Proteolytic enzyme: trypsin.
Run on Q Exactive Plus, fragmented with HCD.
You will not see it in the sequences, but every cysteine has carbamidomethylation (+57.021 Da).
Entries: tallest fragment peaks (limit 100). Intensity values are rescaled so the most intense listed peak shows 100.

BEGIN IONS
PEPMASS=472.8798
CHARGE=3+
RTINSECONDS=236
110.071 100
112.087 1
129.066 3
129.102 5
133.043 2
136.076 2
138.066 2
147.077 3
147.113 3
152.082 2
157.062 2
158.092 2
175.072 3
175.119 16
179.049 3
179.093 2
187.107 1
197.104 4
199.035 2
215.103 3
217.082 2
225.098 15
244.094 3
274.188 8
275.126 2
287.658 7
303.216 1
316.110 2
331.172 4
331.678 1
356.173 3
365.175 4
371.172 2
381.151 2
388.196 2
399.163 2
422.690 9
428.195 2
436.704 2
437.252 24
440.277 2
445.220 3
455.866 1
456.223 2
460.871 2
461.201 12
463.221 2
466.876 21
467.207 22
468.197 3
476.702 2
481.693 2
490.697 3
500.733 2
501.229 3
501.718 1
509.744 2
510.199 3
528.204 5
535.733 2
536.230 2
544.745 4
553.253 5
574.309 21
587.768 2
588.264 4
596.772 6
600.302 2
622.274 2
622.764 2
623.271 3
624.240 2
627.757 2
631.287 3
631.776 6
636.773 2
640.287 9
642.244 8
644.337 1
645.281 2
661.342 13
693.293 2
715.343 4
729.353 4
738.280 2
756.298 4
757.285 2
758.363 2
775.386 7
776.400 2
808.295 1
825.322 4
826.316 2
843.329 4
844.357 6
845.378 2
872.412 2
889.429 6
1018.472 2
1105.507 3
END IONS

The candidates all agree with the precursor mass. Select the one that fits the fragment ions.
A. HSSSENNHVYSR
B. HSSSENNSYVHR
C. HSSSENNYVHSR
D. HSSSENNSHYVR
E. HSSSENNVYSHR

Option D, HSSSENNSHYVR.

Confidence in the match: very high, 99%
Peak identities: 110.07: immonium H, 112.09: immonium R-NH3, 136.08: immonium Y, 147.08: internal SS-CO, 157.06: internal SS-H2O, 158.09: y1-NH3, 175.07: internal SS, 175.12: y1, 197.10: a2, 217.08: internal SE, 225.10: b2, 244.09: internal EN, 274.19: y2, 287.66: y4^2+, 331.17: y5^2+, 381.15: b4-H2O, 388.20: y6^2+, 399.16: b4, 436.70: y7-NH3^2+, 437.25: y3, 445.22: y7^2+, 466.88: parent-H2O^3+, 467.21: parent-NH3^3+, 481.69: b9-H2O^2+, 490.70: b9^2+, 500.73: y8-H2O^2+, 501.23: y8-NH3^2+, 509.74: y8^2+, 510.20: b5-H2O, 528.20: b5, 544.75: y9-NH3^2+, 553.25: y9^2+, 574.31: y4, 587.77: y10-H2O^2+, 588.26: y10-NH3^2+, 596.77: y10^2+, 624.24: b6-H2O, 631.29: y11-H2O^2+, 631.78: y11-NH3^2+, 640.29: y11^2+, 642.24: b6, 661.34: y5, 738.28: b7-H2O, 756.30: b7, 758.36: y6-NH3, 775.39: y6, 825.32: b8-H2O, 843.33: b8, 872.41: y7-NH3, 889.43: y7, 1018.47: y8, 1105.51: y9